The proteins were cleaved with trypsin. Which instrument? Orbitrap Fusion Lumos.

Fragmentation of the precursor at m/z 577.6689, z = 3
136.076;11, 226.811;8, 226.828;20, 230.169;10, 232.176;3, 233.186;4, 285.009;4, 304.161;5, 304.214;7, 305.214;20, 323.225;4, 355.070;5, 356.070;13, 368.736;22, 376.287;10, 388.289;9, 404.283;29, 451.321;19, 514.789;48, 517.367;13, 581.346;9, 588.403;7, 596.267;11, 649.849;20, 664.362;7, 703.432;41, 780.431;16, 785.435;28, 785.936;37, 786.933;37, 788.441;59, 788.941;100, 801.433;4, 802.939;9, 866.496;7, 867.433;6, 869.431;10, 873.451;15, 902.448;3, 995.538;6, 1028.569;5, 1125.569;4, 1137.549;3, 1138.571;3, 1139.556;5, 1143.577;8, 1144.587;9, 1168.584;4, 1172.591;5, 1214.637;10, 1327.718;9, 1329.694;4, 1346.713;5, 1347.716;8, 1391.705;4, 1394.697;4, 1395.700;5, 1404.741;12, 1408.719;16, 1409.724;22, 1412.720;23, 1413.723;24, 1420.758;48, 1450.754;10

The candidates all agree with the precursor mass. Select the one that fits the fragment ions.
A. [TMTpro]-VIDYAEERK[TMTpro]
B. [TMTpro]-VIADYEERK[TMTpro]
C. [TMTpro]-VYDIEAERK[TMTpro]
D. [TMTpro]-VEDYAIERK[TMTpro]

B ([TMTpro]-VIADYEERK[TMTpro]). Looking at matched b and y ions, we get 10 for A, 14 for B, 7 for C and 7 for D.

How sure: 99%
What each peak is: 451.321 y(1), 304.214 y(2)(2+), 368.736 y(3)(2+), 1028.569 y(5), 514.789 y(5)(2+), 1214.637 y(7), 1327.718 y(8), 664.362 y(8)(2+), 404.283 b(1), 517.367 b(2), 588.403 b(3), 703.432 b(4), 866.496 b(5), 995.538 b(6), 376.287 a(1), 136.076 immonium Y, 305.214 intact tag